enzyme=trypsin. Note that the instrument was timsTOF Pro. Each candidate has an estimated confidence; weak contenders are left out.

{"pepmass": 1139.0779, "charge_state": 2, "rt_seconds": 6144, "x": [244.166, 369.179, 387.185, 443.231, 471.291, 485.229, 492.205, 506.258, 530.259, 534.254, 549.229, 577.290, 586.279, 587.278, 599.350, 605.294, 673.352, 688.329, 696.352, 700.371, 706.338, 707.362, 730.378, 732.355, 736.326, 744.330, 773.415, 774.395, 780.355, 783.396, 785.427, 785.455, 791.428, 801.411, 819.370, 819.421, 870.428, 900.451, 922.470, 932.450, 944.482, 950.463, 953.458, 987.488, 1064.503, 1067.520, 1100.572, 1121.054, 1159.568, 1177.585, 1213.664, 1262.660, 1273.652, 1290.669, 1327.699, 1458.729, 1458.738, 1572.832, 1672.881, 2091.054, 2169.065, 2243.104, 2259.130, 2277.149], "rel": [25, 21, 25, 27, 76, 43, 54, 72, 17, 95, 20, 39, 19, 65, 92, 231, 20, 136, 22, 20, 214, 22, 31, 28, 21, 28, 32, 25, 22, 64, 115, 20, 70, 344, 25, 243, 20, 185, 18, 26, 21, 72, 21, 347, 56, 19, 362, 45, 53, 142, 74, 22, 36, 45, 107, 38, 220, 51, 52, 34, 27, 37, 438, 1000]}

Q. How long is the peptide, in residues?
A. Number of residues: 20.

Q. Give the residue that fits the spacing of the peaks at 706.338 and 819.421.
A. The match is leucine or isoleucine (L/I): gap 113.083, residue mass 113.084.

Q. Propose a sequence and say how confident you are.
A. {"GITDFATIMNILSDWQNLPK": "very high, 99%"}

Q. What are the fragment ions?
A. 244.17 is y2, 369.18 is b4-H2O, 387.19 is b4, 471.29 is y4, 506.26 is a5, 534.25 is b5, 587.28 is b6-H2O, 599.35 is y5, 605.29 is b6, 688.33 is b7-H2O, 706.34 is b7, 785.43 is y6, 791.43 is a8, 801.41 is b8-H2O, 819.42 is b8, 900.45 is y7, 922.47 is a9, 932.45 is b9-H2O, 950.46 is b9, 987.49 is y8, 1064.50 is b10, 1100.57 is y9, 1159.57 is b11-H2O, 1177.59 is b11, 1213.66 is y10, 1273.65 is b12-NH3, 1290.67 is b12, 1327.70 is y11, 1458.74 is y12, 1672.88 is y14, 2277.15 is prec

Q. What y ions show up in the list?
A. y2, y4, y5, y6, y7, y8, y9, y10, y11, y12 and y14.

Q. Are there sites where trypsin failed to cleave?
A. Zero.